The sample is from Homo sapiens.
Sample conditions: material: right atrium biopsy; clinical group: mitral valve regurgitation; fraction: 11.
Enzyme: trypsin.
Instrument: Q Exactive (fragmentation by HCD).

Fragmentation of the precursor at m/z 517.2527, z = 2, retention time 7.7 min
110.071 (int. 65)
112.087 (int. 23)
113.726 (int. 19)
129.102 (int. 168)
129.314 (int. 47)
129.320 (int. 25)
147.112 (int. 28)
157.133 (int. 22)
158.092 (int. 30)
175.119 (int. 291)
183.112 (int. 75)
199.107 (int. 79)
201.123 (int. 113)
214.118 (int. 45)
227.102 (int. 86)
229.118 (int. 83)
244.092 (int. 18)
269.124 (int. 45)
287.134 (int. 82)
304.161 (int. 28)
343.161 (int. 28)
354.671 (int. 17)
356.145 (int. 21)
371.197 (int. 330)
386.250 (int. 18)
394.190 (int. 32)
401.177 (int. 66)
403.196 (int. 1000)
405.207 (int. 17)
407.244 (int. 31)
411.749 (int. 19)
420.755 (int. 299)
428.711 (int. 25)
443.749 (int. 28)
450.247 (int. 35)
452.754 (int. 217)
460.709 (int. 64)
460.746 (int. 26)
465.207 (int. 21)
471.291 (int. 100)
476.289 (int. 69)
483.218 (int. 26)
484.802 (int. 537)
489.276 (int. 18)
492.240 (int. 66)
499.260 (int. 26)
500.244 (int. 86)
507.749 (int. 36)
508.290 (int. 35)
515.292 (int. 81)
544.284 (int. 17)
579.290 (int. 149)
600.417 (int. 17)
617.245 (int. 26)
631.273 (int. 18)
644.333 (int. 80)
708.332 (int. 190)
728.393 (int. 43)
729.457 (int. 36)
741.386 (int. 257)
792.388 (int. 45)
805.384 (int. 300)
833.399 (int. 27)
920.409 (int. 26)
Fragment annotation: R-NH3 immonium = 112.087, y1-NH3 = 158.092, y1 = 175.119, a2 = 201.123, b2 = 229.118, y5++ = 354.671, int(PEE) = 356.145, y6-CH4SO++ = 371.197, y3-CH4SO = 386.250, y6-H2O++ = 394.190, y6++ = 403.196, y7-CH4SO++ = 428.711, y3 = 450.247, y7++ = 460.709, y4-CH4SO = 515.292, y4 = 579.290, int(PEEM[Oxidation]K) = 631.273, y5-CH4SO = 644.333, y5 = 708.332, y6-CH4SO = 741.386, y6 = 805.384, y7 = 920.409
Peptide: LDPEEM[Oxidation]KR
Assignment confidence: high, 99%
Molecular formula: C42H72N12O16S
Calculated mass: 1032.4910 Da
Precursor mass error: -0.1 ppm
Matched intensity: 53%
Bonds covered: 6 of 7
Protein: Mitochondrial import receptor subunit TOM5 homolog (TOMM5, Q8N4H5)
Location: 11-18
Taxon: Homo sapiens
Measured neutral mass: 1032.491 Da
Residues whose order the peaks leave open: M6-K7